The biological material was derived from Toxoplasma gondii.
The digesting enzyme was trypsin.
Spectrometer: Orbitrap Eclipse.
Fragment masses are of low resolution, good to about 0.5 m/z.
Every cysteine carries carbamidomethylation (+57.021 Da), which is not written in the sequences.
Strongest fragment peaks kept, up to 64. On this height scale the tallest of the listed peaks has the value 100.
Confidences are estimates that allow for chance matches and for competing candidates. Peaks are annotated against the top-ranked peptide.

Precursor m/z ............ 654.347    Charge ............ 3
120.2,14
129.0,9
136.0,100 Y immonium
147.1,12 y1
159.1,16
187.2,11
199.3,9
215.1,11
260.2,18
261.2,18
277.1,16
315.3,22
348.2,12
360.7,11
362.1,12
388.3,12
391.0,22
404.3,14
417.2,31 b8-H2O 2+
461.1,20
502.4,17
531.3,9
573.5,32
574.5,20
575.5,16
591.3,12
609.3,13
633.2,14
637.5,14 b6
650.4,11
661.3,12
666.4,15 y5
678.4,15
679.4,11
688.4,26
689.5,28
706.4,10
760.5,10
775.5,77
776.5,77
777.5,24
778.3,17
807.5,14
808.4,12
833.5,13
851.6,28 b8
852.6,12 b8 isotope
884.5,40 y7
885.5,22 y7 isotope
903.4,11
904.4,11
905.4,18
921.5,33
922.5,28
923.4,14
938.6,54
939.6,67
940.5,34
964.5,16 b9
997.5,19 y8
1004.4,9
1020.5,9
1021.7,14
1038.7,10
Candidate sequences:
* IAPHAM[Oxidation]ITLISMEYLNK (99%)
Modified residues: oxidation on M6; Elemental formula: C88H145N21O25S2; Theoretical neutral mass: 1960.0162 Da; Backbone bonds with an ion: 6 of 16; Observed mass: 1960.019 Da; Stretches of unproven order: I1-M6, I7-T8, S11-M12, E13-N16